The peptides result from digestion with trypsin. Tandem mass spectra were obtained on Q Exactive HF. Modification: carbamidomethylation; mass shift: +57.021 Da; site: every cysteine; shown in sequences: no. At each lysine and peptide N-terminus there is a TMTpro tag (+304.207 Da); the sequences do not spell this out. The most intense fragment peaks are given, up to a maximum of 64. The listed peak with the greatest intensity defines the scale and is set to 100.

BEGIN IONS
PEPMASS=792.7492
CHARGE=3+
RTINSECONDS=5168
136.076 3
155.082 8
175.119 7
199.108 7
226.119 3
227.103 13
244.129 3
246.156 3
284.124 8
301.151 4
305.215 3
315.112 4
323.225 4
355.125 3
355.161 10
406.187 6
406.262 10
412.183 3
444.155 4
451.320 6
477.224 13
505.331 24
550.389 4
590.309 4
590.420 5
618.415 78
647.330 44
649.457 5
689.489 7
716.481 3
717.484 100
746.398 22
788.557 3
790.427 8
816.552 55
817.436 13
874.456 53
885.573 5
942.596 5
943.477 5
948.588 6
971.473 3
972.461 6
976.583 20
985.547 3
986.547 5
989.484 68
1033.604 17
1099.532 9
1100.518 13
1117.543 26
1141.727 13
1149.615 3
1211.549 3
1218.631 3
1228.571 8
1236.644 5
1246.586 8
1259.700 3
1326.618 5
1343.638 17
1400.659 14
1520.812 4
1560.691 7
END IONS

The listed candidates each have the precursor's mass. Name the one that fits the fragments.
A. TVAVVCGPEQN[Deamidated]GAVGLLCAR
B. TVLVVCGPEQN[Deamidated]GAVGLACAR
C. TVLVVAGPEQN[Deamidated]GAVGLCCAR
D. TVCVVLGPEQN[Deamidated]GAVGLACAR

Answer: B

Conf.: 0.99
Annotated peaks: {"y1": 175.119, "y2": 246.156, "y3": 406.187, "y4": 477.224, "y5": 590.309, "y6": 647.330, "y7": 746.398, "y8": 817.436, "y9": 874.456, "y10": 989.484, "y11": 1117.543, "y12": 1246.586, "y13": 1343.638, "y14": 1400.659, "y15": 1560.691, "b1": 406.262, "b2": 505.331, "b3": 618.415, "b4": 717.484, "b5": 816.552, "b6": 976.583, "b7": 1033.604, "b9": 1259.700, "y10-NH3": 972.461, "y11-NH3": 1100.518, "y12-H2O": 1228.571, "y13-NH3": 1326.618, "a3": 590.420, "a4": 689.489, "a5": 788.557, "a6": 948.588, "int GP": 155.082, "int PE-CO": 199.108, "int PE": 227.103, "int GPE": 284.124, "int CGP": 315.112, "int PEQ": 355.161, "int GPEQ": 412.183, "int CGPE": 444.155, "tag ion": 305.215}